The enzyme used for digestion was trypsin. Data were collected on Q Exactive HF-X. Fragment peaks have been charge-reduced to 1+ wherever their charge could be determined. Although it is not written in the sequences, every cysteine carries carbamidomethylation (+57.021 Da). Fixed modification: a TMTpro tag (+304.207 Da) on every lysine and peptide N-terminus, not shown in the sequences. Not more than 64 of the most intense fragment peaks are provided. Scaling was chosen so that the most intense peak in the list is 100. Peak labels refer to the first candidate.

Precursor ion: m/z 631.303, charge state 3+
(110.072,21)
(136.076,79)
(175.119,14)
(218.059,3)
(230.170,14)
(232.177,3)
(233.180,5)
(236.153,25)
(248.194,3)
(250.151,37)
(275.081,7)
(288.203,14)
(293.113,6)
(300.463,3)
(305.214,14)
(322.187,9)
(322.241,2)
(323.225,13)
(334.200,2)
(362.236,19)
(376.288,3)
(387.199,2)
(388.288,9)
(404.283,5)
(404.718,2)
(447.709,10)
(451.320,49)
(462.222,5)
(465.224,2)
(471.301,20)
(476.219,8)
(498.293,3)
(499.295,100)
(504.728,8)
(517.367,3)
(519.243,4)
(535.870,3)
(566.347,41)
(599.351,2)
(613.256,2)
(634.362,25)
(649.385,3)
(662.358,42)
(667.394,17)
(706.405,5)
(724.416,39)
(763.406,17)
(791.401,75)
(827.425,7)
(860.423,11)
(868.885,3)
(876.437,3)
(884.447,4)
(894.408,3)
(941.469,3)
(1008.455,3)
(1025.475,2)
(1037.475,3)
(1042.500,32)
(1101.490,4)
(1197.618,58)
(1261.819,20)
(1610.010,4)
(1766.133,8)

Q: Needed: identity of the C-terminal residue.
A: Lysine (K)

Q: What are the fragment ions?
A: imm. Y at 136.08, y1 at 451.32, y2 at 566.35, y4 at 724.42, imm. H at 110.07, y3 at 667.39, whole tag at 305.21, b4^2+ at 447.71, b5^2+ at 504.73, y4-H2O at 706.41, y5 at 884.45, y3-H2O at 649.39, b4 at 894.41, b5 at 1008.46, b7^2+ at 613.26, y3^2+ at 334.20

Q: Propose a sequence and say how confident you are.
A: HYECNCGTDK
P(correct): 0.99
Competing matches: -

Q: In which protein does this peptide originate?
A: Titin (TTN, A0A9F5I8Y1), residues 11022 to 11031.

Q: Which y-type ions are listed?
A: y1, y2, y3, y4 and y5.

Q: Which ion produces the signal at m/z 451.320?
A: At m/z 451.320 the ion is y1, which denotes the last residue (K), charge 1+.

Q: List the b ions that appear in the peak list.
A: b4, b5 and b7.